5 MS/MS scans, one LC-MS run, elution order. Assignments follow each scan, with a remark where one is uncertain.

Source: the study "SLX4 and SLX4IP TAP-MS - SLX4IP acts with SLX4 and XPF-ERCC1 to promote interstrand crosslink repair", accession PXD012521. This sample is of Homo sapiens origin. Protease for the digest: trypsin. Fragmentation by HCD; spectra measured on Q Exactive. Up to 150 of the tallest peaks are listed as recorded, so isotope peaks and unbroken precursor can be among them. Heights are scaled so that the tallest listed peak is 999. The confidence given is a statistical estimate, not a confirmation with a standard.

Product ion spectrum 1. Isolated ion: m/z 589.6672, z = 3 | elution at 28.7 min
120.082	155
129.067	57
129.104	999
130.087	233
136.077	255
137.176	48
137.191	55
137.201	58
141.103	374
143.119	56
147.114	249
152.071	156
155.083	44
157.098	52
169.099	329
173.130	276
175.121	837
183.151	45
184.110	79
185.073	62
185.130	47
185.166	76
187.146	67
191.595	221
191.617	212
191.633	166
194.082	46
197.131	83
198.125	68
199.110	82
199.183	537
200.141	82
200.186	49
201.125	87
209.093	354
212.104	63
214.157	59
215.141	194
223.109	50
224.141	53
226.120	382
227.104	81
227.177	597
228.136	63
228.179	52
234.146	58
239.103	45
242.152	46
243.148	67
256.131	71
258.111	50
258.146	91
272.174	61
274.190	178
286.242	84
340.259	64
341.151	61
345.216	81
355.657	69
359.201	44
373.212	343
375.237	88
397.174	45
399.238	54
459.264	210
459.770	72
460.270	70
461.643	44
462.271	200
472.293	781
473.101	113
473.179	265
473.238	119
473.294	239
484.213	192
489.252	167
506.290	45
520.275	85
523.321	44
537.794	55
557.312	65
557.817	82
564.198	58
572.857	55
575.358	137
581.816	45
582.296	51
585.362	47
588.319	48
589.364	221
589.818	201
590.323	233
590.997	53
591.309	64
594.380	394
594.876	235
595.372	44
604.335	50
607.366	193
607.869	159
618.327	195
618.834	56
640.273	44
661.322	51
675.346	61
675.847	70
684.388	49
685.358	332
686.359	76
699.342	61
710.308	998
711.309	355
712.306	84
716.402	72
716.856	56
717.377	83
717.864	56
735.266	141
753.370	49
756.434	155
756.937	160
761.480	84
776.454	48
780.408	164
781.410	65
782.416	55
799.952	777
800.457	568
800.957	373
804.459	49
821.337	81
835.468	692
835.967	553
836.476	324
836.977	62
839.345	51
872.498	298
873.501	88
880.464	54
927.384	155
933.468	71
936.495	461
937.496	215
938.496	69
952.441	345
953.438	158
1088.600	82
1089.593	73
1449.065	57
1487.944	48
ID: APSP[+15.9949]ARPKDVAGWSLAK
Probability: 15%
Close rivals: APSPARP[+15.9949]KDVAGWSLAK, probability 15%
Assignments, taking the likeliest candidate: 129.104: y1-H2O; 130.087: y1-NH3; 141.103: a2; 147.114: y1; 169.099: b2; 200.141: y2-H2O; 201.125: y2-NH3; 228.136: a3; 256.131: b3; 537.794: y10 2+; 604.335: y5; 675.346: b13 2+; 675.847: b13 2+ iso1; 756.434: y14 2+; 756.937: y14 2+ iso1; 799.952: y15 2+; 800.457: y15 2+ iso1; 800.957: y15 2+ iso2; 936.495: b9; 937.496: b9 iso1; 938.496: b9 iso2; 1088.600: b11-H2O

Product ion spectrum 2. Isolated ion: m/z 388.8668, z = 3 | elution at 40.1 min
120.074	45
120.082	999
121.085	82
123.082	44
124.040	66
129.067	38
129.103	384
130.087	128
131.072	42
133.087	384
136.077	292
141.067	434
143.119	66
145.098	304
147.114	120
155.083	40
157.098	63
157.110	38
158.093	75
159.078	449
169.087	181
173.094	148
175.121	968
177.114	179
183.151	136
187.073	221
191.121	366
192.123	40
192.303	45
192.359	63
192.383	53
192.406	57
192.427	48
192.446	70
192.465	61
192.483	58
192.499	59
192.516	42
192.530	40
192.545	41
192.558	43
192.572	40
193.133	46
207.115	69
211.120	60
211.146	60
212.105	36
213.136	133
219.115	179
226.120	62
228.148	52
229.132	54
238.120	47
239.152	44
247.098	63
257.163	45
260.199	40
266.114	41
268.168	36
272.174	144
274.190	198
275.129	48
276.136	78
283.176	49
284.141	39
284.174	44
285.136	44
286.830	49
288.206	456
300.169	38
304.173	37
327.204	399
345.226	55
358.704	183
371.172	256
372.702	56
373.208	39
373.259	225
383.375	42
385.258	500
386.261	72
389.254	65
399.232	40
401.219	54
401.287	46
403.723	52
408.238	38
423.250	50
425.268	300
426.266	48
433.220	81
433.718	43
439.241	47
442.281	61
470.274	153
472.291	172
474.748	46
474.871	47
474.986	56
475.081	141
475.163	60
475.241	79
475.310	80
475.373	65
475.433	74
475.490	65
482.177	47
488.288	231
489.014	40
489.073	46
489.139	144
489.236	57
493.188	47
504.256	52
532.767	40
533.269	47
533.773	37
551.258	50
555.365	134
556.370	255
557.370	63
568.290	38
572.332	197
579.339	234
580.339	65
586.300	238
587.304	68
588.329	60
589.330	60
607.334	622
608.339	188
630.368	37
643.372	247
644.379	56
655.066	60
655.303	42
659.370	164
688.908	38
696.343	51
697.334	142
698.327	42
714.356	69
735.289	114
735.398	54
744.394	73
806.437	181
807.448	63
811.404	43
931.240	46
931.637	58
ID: no confident match

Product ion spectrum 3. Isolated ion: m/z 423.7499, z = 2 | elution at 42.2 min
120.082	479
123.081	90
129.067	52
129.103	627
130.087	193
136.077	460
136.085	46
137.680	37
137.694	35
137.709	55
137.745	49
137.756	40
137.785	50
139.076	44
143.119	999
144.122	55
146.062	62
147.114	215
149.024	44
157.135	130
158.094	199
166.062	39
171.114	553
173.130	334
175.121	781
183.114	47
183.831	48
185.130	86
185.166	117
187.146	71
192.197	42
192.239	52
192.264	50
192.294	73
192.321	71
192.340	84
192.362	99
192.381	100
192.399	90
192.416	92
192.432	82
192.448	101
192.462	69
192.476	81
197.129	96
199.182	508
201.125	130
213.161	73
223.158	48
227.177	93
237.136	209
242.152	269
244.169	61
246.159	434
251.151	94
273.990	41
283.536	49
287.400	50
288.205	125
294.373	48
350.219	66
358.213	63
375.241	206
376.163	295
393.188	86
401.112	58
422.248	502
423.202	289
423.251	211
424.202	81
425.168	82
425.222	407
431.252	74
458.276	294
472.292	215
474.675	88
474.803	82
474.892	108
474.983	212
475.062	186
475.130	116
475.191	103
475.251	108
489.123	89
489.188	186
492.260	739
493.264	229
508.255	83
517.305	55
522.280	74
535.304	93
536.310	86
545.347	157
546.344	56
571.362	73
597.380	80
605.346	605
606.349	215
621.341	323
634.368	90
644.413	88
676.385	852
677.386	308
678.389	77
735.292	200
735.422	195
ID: GLALVW[+31.9898]R
Probability: 90%
Close rivals: n/a
Assignments: 143.119: a2; 144.122: a2 iso1; 158.094: y1-NH3; 171.114: b2; 175.121: y1; 242.152: b3; 376.163: y2-NH3; 393.188: y2; 492.260: y3; 493.264: y3 iso1; 605.346: y4; 606.349: y4 iso1; 676.385: y5; 677.386: y5 iso1; 678.389: y5 iso2

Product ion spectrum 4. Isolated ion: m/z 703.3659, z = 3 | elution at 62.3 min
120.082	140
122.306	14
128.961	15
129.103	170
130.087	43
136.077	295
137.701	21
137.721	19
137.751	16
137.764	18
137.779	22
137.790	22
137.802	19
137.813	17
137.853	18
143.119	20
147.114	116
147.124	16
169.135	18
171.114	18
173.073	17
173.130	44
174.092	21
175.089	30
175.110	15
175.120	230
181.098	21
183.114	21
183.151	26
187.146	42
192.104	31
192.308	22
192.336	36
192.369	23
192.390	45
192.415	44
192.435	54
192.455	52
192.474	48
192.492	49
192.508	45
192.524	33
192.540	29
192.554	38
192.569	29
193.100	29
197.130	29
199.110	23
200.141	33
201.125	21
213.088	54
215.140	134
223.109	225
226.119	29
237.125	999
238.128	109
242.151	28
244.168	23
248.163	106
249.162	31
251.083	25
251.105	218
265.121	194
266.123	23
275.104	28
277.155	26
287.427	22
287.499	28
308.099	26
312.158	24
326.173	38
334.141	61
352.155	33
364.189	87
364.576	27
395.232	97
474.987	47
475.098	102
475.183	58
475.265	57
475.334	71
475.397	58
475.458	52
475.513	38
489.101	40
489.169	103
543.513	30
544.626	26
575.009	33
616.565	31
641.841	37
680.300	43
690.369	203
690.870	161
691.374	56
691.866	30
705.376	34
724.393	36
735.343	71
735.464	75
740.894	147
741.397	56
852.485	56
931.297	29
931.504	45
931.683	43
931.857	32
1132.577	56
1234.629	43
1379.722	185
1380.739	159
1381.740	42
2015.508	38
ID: TYSYLTPDLW[+15.9949]KETVFTK
Probability: 70%
Close rivals: n/a
Assignments: 120.082: immonium F; 129.103: y1-H2O; 130.087: y1-NH3; 136.077: immonium Y; 147.114: y1; 171.114: internal TP-CO; 173.130: internal TV-CO; 181.098: internal TP-H2O; 183.114: internal TV-H2O; 187.146: internal LT-CO; 197.130: internal LT-H2O; 199.110: internal TP; 201.125: internal TV; 213.088: internal PD; 215.140: internal LT; 223.109: internal YS-CO; 237.125: a2; 238.128: a2 iso1; 248.163: y2; 249.162: internal YL-CO; 251.105: internal YS; 265.121: b2; 266.123: b2 iso1; 277.155: internal YL; 326.173: internal PDL; 334.141: b3-H2O; 352.155: b3; 364.189: internal SYL; 395.232: y3; 641.841: y10 2+; 690.369: y11 2+; 690.870: y11 2+ iso1; 691.374: y11 2+ iso2; 724.393: y6; 740.894: y12 2+; 741.397: y12 2+ iso1; 852.485: y7; 1379.722: y11

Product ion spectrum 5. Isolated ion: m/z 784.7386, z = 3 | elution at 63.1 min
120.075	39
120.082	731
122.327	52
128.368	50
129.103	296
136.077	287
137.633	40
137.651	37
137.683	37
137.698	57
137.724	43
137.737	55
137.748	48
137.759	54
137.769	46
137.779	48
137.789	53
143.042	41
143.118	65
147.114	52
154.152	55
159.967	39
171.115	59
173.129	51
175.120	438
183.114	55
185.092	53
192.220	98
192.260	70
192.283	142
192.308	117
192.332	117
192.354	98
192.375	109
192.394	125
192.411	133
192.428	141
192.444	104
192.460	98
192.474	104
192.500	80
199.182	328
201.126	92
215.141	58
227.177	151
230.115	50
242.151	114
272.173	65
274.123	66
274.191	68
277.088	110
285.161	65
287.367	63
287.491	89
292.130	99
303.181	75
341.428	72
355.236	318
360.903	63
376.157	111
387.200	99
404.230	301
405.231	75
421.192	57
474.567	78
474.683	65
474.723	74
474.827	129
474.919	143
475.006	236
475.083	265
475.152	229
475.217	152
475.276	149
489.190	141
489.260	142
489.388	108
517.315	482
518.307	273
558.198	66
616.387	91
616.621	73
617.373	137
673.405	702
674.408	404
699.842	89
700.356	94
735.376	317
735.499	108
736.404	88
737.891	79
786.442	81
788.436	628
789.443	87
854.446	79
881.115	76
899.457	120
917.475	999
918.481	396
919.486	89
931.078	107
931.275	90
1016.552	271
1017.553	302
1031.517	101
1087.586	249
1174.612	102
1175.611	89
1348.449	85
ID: LIQYVNNEGFSAVEDGVLTQR
Probability: 99%
Close rivals: n/a
Assignments: 120.082: immonium F; 136.077: immonium Y; 143.118: internal AV-CO; 171.115: internal AV; 175.120: y1; 199.182: a2; 215.141: internal LT; 227.177: b2; 230.115: internal TQ; 242.151: internal IQ; 292.130: internal QY; 303.181: y2; 355.236: b3; 387.200: y3-NH3; 404.230: y3; 405.231: y3 iso1; 517.315: y4; 518.307: b4; 616.387: y5; 617.373: b5; 673.405: y6; 674.408: y6 iso1; 788.436: y7; 789.443: y7 iso1; 899.457: y8-H2O; 917.475: y8; 918.481: y8 iso1; 919.486: y8 iso2; 1016.552: y9; 1017.553: y9 iso1; 1031.517: b9; 1087.586: y10; 1174.612: y11; 1175.611: y11 iso1